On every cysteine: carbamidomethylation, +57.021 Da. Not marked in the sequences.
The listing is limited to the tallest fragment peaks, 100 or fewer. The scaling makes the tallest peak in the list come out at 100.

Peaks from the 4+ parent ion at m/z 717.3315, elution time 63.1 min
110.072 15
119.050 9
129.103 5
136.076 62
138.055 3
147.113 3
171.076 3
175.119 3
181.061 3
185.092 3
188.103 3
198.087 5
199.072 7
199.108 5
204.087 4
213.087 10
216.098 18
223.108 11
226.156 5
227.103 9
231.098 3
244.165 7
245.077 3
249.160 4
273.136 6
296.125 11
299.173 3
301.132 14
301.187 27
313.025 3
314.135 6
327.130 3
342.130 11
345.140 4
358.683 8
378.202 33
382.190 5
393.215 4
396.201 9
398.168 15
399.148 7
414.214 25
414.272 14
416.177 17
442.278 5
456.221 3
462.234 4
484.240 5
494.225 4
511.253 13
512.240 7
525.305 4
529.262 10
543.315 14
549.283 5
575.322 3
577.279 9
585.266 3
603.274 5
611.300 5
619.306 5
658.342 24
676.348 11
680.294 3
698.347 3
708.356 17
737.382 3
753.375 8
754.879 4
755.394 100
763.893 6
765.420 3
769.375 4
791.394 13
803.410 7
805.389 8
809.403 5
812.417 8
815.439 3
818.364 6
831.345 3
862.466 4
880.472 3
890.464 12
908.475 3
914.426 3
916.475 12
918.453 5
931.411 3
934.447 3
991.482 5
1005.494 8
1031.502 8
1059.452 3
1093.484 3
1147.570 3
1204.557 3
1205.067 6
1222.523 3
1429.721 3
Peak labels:
ion	m/z
Imm-H	110.072
y1-H2O	129.103
Imm-Y	136.076
y1	147.113
internal PD-CO	185.092
internal EP-CO	199.108
internal PD	213.087
y2-H2O	226.156
internal EP	227.103
y2	244.165
internal DE	245.077
a2	249.160
internal YH-CO	273.136
internal PES-H2O	296.125
internal YH	301.132
y3	301.187
internal PES	314.135
internal DEP	342.130
y7++	378.202
b3-H2O	396.201
b3	414.214
y4	414.272
y5-H2O	525.305
y5	543.315
a4	549.283
b4	577.279
y6	658.342
b5	676.348
y7-H2O	737.382
y7	755.394
b6	805.389
b12++	818.364
y8	918.453
b14++	931.411
y9	1005.494
b8	1147.570
Peptide call: LYHYVEWRPM(ox)DEPESYPDEIGPK
P(correct): 99%
Modified residues: oxidation on M10
Calculated mass: 2865.2956 Da
Error: +0.5 ppm
Share of listed intensity explained: 57%
From protein: Procollagen galactosyltransferase 2 (COLGALT2, Q8IYK4)
Residues: 112-134
Measured neutral mass: 2865.297 Da
Order not fixed by the main ion series: L1-H3, W7-R8, P9-E12, P13-E14

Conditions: Taxon: Homo sapiens. Enzyme used for proteolysis: trypsin. Precursor fragmentation: HCD.